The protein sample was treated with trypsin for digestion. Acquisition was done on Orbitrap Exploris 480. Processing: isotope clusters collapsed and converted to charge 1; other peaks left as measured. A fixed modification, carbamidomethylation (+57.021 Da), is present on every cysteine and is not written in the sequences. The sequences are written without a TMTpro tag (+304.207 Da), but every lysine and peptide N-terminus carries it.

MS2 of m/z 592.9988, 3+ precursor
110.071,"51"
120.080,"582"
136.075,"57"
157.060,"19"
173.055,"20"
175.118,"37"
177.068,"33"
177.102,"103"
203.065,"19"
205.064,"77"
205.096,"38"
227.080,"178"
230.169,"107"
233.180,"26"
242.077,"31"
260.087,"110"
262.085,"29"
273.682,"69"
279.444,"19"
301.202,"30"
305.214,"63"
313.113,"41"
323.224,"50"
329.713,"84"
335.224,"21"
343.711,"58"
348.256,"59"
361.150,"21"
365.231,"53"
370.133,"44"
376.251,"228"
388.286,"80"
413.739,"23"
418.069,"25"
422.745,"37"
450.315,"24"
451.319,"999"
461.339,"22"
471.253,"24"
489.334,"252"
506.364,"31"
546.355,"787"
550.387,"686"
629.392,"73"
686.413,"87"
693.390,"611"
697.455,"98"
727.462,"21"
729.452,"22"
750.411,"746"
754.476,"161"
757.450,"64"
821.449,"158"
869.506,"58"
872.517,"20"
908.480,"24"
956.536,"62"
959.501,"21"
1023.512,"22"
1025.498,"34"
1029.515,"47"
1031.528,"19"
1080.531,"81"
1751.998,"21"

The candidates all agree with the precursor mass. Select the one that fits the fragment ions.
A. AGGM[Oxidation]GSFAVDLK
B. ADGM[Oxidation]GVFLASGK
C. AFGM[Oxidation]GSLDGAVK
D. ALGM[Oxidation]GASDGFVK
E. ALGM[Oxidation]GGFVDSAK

Answer: D (ALGM[Oxidation]GASDGFVK). Matched b and y ion counts: 2 for A, 2 for B, 3 for C, 15 for D and 6 for E.

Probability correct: 99%
Matched peaks: 120.080 is imm. F, 173.055 is internal DG, 177.068 is internal GM[Oxidation]-CO, 177.102 is internal GF-CO, 203.065 is internal SD, 205.064 is internal GM[Oxidation], 205.096 is internal GF, 242.077 is internal SDG-H2O, 260.087 is internal SDG, 262.085 is internal GM[Oxidation]G, 305.214 is whole tag, 348.256 is a1, 376.251 is b1, 451.319 is y1, 461.339 is a2, 489.334 is b2, 546.355 is b3, 550.387 is y2, 629.392 is b4-CH4SO, 686.413 is b5-CH4SO, 693.390 is b4, 697.455 is y3, 750.411 is b5, 754.476 is y4, 757.450 is b6-CH4SO, 821.449 is b6, 869.506 is y5, 908.480 is b7, 956.536 is y6, 1023.512 is b8, 1080.531 is b9